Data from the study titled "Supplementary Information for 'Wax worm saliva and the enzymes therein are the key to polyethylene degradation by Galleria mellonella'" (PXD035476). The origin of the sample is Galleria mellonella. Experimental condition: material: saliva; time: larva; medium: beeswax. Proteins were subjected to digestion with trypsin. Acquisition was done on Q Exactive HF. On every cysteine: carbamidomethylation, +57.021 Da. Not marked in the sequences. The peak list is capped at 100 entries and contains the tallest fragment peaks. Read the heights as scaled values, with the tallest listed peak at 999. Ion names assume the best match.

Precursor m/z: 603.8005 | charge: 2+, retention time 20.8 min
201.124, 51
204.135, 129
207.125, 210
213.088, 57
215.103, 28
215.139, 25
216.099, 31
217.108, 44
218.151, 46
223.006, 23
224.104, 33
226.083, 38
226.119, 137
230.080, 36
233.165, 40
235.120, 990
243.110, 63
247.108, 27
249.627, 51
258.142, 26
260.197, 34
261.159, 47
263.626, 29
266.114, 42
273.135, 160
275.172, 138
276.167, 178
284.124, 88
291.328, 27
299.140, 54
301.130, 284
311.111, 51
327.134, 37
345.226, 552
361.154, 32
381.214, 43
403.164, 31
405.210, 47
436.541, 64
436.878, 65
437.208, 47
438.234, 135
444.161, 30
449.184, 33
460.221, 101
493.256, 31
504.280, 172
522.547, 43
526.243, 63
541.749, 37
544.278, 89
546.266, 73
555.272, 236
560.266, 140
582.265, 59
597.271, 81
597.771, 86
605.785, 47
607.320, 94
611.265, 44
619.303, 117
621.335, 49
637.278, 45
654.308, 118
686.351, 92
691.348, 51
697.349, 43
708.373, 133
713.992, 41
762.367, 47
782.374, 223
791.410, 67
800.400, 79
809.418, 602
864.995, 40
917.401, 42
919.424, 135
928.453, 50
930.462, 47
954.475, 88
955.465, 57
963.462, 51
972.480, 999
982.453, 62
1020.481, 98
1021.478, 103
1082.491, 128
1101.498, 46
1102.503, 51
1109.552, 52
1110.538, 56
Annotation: 207.125 a2 | 217.108 b2-H2O | 235.120 b2 | 273.135 int HY-CO | 301.130 int HY | 345.226 y3 | 405.210 y7^2+ | 546.266 y9-H2O^2+ | 555.272 y9^2+ | 582.265 b5-H2O | 607.320 y5 | 691.348 y6-NH3 | 708.373 y6 | 791.410 y7-H2O | 809.418 y7 | 954.475 y8-H2O | 955.465 y8-NH3 | 972.480 y8 | 1109.552 y9
Top hit: PHYTTFDGLR
Est. probability: 0.99
PTMs: none
Error: +2.9 ppm
Explained intensity: 50%
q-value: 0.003
Protein: Hemocytin (LOC113515727, A0ABM3N1K1)
Residues whose order the peaks leave open: F6-D7, G8-R10